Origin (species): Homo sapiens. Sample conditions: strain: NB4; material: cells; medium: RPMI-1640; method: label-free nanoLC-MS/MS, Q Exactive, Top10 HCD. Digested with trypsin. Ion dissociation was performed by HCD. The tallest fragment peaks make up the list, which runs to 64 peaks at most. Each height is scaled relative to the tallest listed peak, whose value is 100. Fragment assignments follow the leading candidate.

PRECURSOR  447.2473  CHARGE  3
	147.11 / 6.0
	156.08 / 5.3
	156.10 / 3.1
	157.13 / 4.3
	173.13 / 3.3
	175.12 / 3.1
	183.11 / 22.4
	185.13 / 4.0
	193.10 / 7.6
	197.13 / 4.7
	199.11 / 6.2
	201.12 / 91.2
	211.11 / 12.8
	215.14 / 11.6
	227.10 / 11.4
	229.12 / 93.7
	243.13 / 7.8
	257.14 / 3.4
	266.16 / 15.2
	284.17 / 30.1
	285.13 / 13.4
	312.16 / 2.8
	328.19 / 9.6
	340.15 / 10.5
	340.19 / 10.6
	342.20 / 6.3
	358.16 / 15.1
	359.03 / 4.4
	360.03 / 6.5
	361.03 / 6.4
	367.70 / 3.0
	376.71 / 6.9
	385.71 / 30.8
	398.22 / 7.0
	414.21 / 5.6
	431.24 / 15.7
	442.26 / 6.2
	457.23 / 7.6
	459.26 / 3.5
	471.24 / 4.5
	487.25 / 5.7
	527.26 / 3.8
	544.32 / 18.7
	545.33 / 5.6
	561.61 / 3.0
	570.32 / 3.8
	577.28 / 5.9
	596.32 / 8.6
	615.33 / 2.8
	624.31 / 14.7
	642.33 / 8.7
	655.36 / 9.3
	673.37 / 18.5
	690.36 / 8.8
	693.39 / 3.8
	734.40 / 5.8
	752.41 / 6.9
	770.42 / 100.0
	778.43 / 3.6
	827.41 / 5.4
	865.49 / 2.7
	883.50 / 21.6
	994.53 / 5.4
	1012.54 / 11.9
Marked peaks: 147.11 y1 | 284.17 y2 | 431.24 y3 | 544.32 y4 | 673.37 y5 | 770.42 y6 | 385.71 y6^2+ | 883.50 y7 | 442.26 y7^2+ | 1012.54 y8 | 229.12 b2 | 328.19 b3 | 457.23 b4 | 570.32 b5 | 266.16 y2-18 | 414.21 y3-17 | 655.36 y5-18 | 752.41 y6-18 | 376.71 y6-18^2+ | 865.49 y7-18 | 994.53 y8-18 | 211.11 b2-18 | 201.12 a2 | 199.11 PE-28 internal | 215.14 Q[Deamidated]L-28 internal | 227.10 PE internal | 243.13 Q[Deamidated]L internal | 257.14 FH-28 internal | 285.13 FH internal | 340.15 EVQ[Deamidated]-18 internal | 340.19 Q[Deamidated]LP internal | 342.20 VQ[Deamidated]L internal | 358.16 EVQ[Deamidated] internal | 398.22 LFH internal | 471.24 EVQ[Deamidated]L internal | 487.25 PELF internal | 624.31 PELFH internal
Top hit: VEVQ[Deamidated]LPELFHK (confidence 99%)
Error: +1.3 ppm
Matched intensity: 81%
Bonds covered: 9 of 10
Measured neutral mass: 1338.720 Da
Order not shown by the fragments: V1-E2